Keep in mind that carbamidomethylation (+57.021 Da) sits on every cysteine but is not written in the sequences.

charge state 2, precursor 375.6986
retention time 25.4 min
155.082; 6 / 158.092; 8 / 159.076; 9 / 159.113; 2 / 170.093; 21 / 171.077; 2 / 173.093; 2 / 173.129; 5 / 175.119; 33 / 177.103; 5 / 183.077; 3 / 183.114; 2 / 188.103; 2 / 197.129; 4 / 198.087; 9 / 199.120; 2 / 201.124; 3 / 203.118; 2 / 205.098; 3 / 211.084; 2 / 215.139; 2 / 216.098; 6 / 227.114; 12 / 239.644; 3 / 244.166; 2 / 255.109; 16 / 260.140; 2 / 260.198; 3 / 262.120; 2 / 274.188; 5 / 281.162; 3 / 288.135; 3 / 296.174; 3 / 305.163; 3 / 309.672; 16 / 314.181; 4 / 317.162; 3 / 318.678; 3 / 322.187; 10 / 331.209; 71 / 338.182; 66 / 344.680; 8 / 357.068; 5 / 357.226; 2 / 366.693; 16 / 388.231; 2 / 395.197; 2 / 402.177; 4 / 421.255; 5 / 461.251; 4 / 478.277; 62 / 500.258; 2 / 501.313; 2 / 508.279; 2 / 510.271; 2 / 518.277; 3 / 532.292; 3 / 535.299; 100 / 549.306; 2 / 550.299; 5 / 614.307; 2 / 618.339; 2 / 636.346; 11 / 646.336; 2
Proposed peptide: GGTGFGVR (confidence 0.99)
Mods: none
Theoretical neutral mass: 749.3820 Da
Bonds covered: 6 of 7
Protein match: Probable cytosol aminopeptidase (pepA, O67868)
Residues: 473-480
Protein's organism: Aquifex aeolicus
Observed mass: 749.383 Da
Order not fixed by the main ion series: none
Ions assigned: y1+ (175.119), y2+ (274.188), y3+ (331.209), y4+ (478.277), y4++ (239.644), y5+ (535.299), y6+ (636.346), y6++ (318.678), b3+ (216.098), y1-NH3+ (158.092), y3-NH3+ (314.181), y4-NH3+ (461.251), y5-NH3+ (518.277), y6-H2O+ (618.339), y6-H2O++ (309.672), y7-H2O++ (338.182), b3-H2O+ (198.087), b4-H2O+ (255.109), b5-H2O+ (402.177), a3+ (188.103), prec-H2O++ (366.693), int GT (159.076), int GF-CO (177.103), int GF (205.098), int GFG (262.120)

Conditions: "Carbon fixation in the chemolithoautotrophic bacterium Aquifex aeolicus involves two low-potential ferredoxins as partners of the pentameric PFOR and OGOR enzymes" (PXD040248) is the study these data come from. In terms of species, the sample is from Aquifex aeolicus. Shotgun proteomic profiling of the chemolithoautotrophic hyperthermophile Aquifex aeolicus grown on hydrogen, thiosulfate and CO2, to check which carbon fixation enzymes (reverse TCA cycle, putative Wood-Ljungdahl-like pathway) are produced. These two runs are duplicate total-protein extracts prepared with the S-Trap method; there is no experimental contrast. The sample: strain: VF5; material: cells; medium: SME mineral medium with thiosulfate under H2/CO2; time: late exponential phase; extract: total protein extract (5% SDS), S-Trap digestion. Peptides were generated by digestion with trypsin. The measurements used Q Exactive as the mass spectrometer and HCD for fragmentation.